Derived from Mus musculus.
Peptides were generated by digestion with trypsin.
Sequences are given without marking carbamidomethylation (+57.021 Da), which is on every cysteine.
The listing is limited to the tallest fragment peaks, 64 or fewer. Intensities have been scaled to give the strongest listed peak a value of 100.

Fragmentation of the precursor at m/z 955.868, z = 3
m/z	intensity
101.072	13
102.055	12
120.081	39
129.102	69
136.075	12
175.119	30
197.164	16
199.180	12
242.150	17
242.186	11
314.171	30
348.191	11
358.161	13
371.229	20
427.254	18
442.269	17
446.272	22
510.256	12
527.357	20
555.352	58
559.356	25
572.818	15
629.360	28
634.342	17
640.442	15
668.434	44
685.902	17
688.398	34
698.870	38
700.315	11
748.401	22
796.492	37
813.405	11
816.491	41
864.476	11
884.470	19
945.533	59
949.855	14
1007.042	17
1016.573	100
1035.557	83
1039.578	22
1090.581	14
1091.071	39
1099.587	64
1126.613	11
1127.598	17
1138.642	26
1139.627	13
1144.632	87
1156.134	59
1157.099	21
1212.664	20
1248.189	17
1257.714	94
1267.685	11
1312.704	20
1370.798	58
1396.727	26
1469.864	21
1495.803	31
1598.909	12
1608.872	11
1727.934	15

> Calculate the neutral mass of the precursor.
The calculation (m/z − 1.00728) × 3 returns 2864.582 Da.

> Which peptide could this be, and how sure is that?
  KLEALLQGGEVEEVILQAEKELSLAR, probability 99%

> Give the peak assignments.
101.072  imm Q
102.055  imm E
175.119  y1+
242.150  internal LQ
242.186  b2+
314.171  internal LEA
358.161  internal EVE
371.229  b3+
427.254  internal LEAL
442.269  b4+
446.272  y4+
527.357  a5+
555.352  b5+
559.356  y5+
572.818  y10++
629.360  y11++
634.342  b12++
640.442  a6+
668.434  b6+
685.902  y12++
688.398  y6+
698.870  b13++
748.401  b14++
796.492  b7+
816.491  y7+
864.476  y15++
945.533  y8+
949.855  p-H2O+++
1007.042  y18++
1016.573  y9+
1035.557  y19++
1039.578  b10+
1090.581  y20-H2O++
1091.071  y20-NH3++
1099.587  y20++
1126.613  y10-H2O+
1127.598  y10-NH3+
1138.642  b11+
1144.632  y10+
1156.134  y21++
1212.664  y22++
1248.189  y23++
1257.714  y11+
1267.685  b12+
1312.704  y24++
1370.798  y12+
1396.727  b13+
1469.864  y13+
1495.803  b14+
1598.909  y14+
1608.872  b15+
1727.934  y15+

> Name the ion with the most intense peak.
It is y9+ at m/z 1016.573: the last 9 residues (AEKELSLAR), charge 1+.

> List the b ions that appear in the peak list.
b2, b3, b4, b5, b6, b7, b10, b11, b12, b13, b14 and b15.

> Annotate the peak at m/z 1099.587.
What appears at m/z 1099.587 is y20++, namely the last 20 residues (QGGEVEEVILQAEKELSLAR), charge 2+.

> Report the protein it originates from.
NADH dehydrogenase [ubiquinone] 1 alpha subcomplex subunit 5 (Ndufa5, Q9CPP6), residues 67 to 92.